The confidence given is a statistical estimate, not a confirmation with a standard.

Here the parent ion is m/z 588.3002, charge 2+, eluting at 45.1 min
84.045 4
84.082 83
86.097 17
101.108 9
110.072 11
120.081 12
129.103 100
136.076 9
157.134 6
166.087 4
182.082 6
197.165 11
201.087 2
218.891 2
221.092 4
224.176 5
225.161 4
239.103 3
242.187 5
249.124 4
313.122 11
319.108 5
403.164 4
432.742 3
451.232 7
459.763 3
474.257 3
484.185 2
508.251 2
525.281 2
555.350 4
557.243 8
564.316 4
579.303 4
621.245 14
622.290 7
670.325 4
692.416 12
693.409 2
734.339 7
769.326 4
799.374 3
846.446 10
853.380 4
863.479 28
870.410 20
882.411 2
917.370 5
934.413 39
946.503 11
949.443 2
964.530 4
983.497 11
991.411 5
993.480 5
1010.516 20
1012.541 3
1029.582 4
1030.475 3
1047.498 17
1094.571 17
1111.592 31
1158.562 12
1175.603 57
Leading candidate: KLAELHGNM[Oxidation]F
Certainty: 99%
Alternatives: -
Formula: C52H82N14O15S
Theoretical neutral mass: 1174.5805 Da
Share of listed intensity explained: 53%
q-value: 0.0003
Protein's organism: Homo sapiens
Precursor neutral mass: 1174.586 Da
Order not shown by the fragments: A3-E4, G7-N8
Fragment matches: 84.082 is immonium K-NH3, 934.413 is y8, 863.479 is b8, 1010.516 is b9, 870.410 is y8-CH4SO, 86.097 is immonium L/I, 1047.498 is y9, 621.245 is y5, 120.081 is immonium F, 692.416 is b6, 313.122 is y2, 983.497 is y9-CH4SO, 110.072 is immonium H, 846.446 is b8-NH3, 101.108 is a1, 734.339 is y6, 451.232 is int(AELH), 242.187 is b2, 917.370 is y8-NH3, 224.176 is b2-H2O, 319.108 is int(GNM[Oxidation]), 993.480 is b9-NH3, 579.303 is parent-H2O(2+), 249.124 is y2-CH4SO, 225.161 is b2-NH3, 84.045 is immonium E-H2O, 166.087 is y1, 555.350 is b5, 799.374 is y7-CH4SO, 1030.475 is y9-NH3, 484.185 is y4

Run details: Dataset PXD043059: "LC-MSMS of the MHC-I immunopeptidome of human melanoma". Organism: Homo sapiens. Sample details: extract: MHC class I immunoprecipitated peptides. No protease step here; the peptides were measured undigested. These spectra were measured on orbitrap.